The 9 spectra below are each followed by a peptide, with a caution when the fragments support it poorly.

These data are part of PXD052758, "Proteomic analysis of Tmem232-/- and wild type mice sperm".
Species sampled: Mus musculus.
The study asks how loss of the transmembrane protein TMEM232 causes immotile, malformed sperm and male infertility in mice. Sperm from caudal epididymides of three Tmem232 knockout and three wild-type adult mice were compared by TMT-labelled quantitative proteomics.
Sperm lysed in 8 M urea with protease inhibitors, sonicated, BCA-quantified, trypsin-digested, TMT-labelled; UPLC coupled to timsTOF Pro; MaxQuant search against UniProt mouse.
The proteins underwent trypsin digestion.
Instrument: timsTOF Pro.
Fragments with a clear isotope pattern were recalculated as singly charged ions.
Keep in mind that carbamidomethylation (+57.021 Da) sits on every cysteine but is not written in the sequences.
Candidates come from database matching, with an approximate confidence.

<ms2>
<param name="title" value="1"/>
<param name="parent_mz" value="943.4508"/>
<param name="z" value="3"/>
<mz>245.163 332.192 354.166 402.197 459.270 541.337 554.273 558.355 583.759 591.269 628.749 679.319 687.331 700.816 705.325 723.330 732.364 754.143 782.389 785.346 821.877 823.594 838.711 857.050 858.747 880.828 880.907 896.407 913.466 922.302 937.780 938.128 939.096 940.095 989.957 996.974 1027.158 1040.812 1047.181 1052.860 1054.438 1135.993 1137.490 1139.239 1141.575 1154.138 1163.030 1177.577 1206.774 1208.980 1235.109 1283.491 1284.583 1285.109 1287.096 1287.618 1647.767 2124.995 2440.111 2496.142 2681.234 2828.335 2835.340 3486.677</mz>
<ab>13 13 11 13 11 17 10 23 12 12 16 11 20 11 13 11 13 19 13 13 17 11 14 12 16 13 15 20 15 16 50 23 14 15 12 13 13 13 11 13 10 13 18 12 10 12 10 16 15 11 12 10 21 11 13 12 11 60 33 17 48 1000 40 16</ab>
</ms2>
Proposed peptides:
  FIQDSIFGLCPHMTEDNKDLIQGK, carrying a sodium ion in place of a proton (+21.982 Da) at an undetermined site (0.40)
Fragment ions: {"y3": 332.192, "y5-NH3": 541.337, "y5": 558.355, "b5": 591.269, "b6-NH3": 687.331, "parent-NH3^3": 937.780, "b19^2": 1135.993, "y20^2": 1163.030, "y22^2": 1284.583, "b14": 1647.767, "y18": 2124.995, "y21": 2440.111, "y23": 2681.234}

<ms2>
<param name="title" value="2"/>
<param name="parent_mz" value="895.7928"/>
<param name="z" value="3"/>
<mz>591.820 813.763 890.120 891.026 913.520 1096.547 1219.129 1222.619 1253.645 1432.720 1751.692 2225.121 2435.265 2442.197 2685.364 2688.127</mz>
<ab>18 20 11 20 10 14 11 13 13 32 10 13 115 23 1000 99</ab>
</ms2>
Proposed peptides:
  YSPLGSPDRPYAKPEDPVVMEIPK (0.60)
Fragment ions: {"parent-NH3^3": 890.120, "y11": 1253.645, "b13": 1432.720, "y20": 2225.121, "y22": 2435.265, "b22": 2442.197, "parent": 2685.364}

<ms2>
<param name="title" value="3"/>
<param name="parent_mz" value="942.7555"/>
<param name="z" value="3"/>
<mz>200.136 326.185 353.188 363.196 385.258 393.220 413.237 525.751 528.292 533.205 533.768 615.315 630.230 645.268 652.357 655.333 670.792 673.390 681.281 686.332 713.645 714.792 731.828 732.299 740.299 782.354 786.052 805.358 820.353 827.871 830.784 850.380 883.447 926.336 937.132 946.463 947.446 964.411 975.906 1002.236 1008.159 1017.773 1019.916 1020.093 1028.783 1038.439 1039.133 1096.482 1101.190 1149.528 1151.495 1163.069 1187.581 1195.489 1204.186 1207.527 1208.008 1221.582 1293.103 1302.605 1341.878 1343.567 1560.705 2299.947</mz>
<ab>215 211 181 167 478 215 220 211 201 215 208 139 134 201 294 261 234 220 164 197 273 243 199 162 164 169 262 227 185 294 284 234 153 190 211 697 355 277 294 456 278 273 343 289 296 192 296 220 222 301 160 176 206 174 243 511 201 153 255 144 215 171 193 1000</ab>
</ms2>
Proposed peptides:
  IGELNPEDSMSPSVEASDPYADDPIR, carrying a sodium ion in place of a proton (+21.982 Da) at an undetermined site (0.40)
Fragment ions: {"y3": 385.258, "b4": 413.237, "y5": 615.315, "y8": 946.463, "b11": 1195.489, "y22^2": 1207.527, "y21": 2299.947}

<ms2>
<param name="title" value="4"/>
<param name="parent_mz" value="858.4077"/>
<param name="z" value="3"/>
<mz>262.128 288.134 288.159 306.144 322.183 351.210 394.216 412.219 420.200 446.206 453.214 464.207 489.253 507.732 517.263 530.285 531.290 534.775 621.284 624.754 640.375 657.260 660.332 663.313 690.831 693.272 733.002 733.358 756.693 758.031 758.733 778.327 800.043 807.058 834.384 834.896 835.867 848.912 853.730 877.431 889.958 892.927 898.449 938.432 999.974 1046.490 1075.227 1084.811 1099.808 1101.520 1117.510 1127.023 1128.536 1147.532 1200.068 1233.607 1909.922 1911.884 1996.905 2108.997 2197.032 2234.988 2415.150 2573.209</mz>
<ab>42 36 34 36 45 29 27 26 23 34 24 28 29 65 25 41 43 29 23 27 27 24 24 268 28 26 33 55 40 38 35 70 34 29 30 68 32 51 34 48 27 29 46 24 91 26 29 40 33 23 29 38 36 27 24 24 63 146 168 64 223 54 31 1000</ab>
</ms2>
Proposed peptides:
  GTFASLSELHCDKLHVDPEN(+0.98)FR (0.95)
Elemental formula: C112H169N31O37S; Mass error: -0.1 ppm; Explained intensity: 60%; Cleavages seen: 13 of 21
Fragment ions: {"b3-H2O": 288.134, "b3": 306.144, "y2": 322.183, "b5-H2O": 446.206, "b5": 464.207, "y8^2": 507.732, "y5": 663.313, "y19^3": 756.693, "y6": 778.327, "y13^2": 834.384, "b15^2": 848.912, "b16^2": 898.449, "y17-H2O^2": 1046.490, "b20-H2O^2": 1117.510, "b21^2": 1200.068, "y15": 1909.922, "y16": 1996.905, "y18": 2197.032, "b20-NH3": 2234.988, "y20": 2415.150, "parent": 2573.209}

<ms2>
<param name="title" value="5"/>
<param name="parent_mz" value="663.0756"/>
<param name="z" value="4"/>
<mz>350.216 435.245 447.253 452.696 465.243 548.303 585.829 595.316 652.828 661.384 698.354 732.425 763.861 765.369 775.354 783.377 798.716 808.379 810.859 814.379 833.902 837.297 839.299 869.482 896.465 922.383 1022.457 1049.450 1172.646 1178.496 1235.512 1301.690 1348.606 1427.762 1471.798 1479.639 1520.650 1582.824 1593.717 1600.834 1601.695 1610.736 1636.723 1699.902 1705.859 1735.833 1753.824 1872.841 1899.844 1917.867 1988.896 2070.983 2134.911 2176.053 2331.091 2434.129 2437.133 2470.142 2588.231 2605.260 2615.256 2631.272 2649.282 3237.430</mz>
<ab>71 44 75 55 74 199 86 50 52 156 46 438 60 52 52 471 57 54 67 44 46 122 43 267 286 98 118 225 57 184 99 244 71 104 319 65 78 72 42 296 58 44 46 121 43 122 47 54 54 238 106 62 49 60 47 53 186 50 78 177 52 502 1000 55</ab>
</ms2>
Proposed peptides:
  VIHDNFGIVEGLM(+15.99)TTVHAITATQK with a calcium ion in place of two protons (+37.947 Da); the site is not settled (0.90)
Fragment ions: {"b3": 350.216, "y8^2": 435.245, "y4": 447.253, "b4": 465.243, "y5": 548.303, "y11^2": 585.829, "y6": 661.384, "y7": 732.425, "b7-H2O": 765.369, "b7": 783.377, "y8": 869.482, "b8": 896.465, "b13": 1479.639, "y16-H2O": 1735.833, "y16": 1753.824, "b17-H2O": 1899.844, "b17": 1917.867, "b18": 1988.896, "y19": 2070.983, "y22": 2437.133, "parent": 2649.282}

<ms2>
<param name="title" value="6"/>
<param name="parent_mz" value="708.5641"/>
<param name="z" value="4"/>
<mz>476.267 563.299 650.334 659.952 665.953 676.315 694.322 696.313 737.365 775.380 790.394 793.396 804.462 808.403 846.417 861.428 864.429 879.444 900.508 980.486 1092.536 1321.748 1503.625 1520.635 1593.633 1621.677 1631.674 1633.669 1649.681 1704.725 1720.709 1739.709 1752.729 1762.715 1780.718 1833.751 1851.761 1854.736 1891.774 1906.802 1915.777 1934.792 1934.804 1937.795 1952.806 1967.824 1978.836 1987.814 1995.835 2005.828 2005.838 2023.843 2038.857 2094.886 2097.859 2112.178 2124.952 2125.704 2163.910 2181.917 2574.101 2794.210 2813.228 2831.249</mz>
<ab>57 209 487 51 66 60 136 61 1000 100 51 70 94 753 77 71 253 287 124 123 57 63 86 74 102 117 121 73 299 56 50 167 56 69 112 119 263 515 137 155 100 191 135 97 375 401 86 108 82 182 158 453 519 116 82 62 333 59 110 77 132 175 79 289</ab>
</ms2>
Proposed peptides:
  EKLCYVALDFENEMATAASSSSLEK plus a calcium ion in place of two protons (+37.947 Da), site not determined (0.90)
Fragment ions: {"y4": 476.267, "y5": 563.299, "y6": 650.334, "b5-H2O": 676.315, "b5": 694.322, "y7": 737.365, "b6-H2O": 775.380, "y8-H2O": 790.394, "b6": 793.396, "y8": 808.403, "b7-H2O": 846.417, "y9-H2O": 861.428, "b7": 864.429, "y9": 879.444, "y10": 980.486, "b9": 1092.536, "a13": 1621.677, "b13-H2O": 1631.674, "b13": 1649.681, "y16": 1739.709, "a14": 1752.729, "b14-H2O": 1762.715, "b14": 1780.718, "b15-H2O": 1833.751, "b15": 1851.761, "y17": 1854.736, "b16-H2O": 1934.792, "b16": 1952.806, "y18": 1967.824, "b17-H2O": 2005.838, "b17": 2023.843, "y19": 2038.857, "b18": 2094.886, "b19-H2O": 2163.910, "b19": 2181.917, "y23": 2574.101, "parent": 2831.249}

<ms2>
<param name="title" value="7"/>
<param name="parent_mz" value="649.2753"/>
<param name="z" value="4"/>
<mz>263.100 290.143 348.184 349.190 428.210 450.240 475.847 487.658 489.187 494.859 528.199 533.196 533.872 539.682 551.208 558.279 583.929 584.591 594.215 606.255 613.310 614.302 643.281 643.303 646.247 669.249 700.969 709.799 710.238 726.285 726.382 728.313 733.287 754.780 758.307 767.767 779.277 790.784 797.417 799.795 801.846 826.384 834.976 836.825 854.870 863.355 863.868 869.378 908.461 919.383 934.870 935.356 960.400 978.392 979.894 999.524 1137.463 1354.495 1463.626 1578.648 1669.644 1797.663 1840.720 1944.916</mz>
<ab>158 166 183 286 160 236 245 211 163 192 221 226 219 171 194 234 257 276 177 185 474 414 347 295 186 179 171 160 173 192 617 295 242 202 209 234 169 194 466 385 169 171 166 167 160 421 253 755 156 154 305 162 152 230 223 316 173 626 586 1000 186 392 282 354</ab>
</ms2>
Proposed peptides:
  GSVHDFPEFDANQDAEALYTAMK with a calcium ion in place of two protons (+37.947 Da) (unlocalised) (0.40)
Fragment ions: {"y3": 349.190, "y4": 450.240, "y5": 613.310, "b6": 643.281, "y6": 726.382, "b14-NH3^2": 790.784, "y7": 797.417, "y15^2": 863.355, "b8": 869.378, "y8-H2O": 908.461, "y16-NH3^2": 919.383, "b17^2": 934.870, "y13": 1463.626, "y14": 1578.648, "b16": 1797.663}

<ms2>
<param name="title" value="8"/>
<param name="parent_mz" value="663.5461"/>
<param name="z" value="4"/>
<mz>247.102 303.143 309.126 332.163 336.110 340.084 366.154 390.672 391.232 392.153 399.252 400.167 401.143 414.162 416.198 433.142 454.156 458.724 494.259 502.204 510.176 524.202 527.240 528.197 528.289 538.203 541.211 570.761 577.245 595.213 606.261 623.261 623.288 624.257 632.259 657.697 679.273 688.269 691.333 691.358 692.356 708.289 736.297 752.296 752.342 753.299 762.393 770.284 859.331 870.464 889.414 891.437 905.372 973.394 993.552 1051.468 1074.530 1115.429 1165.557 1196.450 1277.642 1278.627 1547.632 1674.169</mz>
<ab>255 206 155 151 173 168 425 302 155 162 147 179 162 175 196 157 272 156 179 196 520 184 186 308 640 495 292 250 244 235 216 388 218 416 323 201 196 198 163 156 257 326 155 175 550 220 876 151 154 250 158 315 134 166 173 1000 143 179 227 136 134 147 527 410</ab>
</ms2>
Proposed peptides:
  M(+15.99)VHN(-17.03)GIEYGDMQLICEAYHLMK (0.35)
Fragment ions: {"b3-H2O": 366.154, "b7^2": 390.672, "y3": 391.232, "y4": 528.289, "b5": 538.203, "b12-NH3^2": 679.273, "y5": 691.358, "y6": 762.393, "y7": 891.437, "y8": 1051.468, "b10": 1115.429, "y10": 1277.642}

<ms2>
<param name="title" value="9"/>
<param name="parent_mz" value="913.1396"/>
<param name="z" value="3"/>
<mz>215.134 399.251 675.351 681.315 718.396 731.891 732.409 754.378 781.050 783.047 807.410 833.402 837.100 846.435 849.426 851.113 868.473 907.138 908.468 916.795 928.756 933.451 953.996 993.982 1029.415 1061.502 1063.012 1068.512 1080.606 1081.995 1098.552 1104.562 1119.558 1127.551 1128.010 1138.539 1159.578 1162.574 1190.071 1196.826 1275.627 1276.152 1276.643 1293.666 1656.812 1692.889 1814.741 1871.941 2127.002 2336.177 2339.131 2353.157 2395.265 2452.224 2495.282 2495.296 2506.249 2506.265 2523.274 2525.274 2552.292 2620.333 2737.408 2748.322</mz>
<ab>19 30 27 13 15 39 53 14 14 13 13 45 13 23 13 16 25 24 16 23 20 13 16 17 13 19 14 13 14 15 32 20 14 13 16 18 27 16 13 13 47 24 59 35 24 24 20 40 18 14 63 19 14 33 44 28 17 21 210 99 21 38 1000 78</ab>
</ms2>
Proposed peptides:
  SVVLMSHLGRPDGIPMPDKYSLEPV (0.90)
Elemental formula: C122H197N31O36S2; Mass error: -0.3 ppm; Explained intensity: 61%; Cleavages seen: 10 of 24
Fragment ions: {"b13^2": 675.351, "b14^2": 731.891, "b7": 754.378, "parent-H2O^3": 907.138, "y8-NH3": 933.451, "b10": 1080.606, "y20^2": 1104.562, "y11": 1275.627, "y23^2": 1276.152, "y23^2 M+1": 1276.643, "y21": 2339.131, "y22": 2452.224, "a23": 2495.282, "b23-NH3": 2506.249, "b23": 2523.274, "b24": 2620.333, "parent": 2737.408}